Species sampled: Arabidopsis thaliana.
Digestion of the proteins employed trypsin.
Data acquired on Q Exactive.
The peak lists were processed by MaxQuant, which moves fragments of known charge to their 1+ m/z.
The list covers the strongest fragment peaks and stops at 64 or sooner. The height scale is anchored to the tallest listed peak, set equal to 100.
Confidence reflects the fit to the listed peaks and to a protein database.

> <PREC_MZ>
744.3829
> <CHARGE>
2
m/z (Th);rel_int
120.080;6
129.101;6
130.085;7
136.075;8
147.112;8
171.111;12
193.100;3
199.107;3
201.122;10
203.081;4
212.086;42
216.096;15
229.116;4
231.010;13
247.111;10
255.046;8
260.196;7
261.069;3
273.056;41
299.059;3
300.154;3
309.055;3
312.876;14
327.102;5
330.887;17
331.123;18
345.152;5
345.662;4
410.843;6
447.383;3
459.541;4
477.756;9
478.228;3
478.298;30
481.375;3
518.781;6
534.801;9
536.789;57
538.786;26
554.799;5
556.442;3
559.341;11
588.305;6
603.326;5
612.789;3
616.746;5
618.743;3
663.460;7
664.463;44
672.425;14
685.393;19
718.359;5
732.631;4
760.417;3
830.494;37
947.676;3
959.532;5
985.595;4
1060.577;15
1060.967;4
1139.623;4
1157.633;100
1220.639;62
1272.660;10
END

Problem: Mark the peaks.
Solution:
- y1 +K, 147.112
- y2 +L, 260.196
- y5 +GEL, 559.341
- y6 +L, 672.425
- y8 +GT, 830.494
- y9 +E, 959.532
- y10 +T, 1060.577
- y11 +P, 1157.633
- y12 +D, 1272.660
- b2 +TN, 216.096
- b3 +D, 331.123
- y1-H2O, 129.101
- y1-NH3, 130.085
- y11-H2O, 1139.623
- int(LGE), 300.154

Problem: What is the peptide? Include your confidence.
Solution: TNDPTEGTLGELLK
Probability: 0.99

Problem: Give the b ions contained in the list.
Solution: b2 and b3.

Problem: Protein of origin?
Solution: Phospholipase D gamma 1 (PLDGAMMA1, Q9T053), residues 281 to 294 (shared; other genes: 4).

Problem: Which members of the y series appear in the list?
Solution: y1, y2, y5, y6, y8, y9, y10, y11 and y12.

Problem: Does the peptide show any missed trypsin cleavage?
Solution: No site was missed.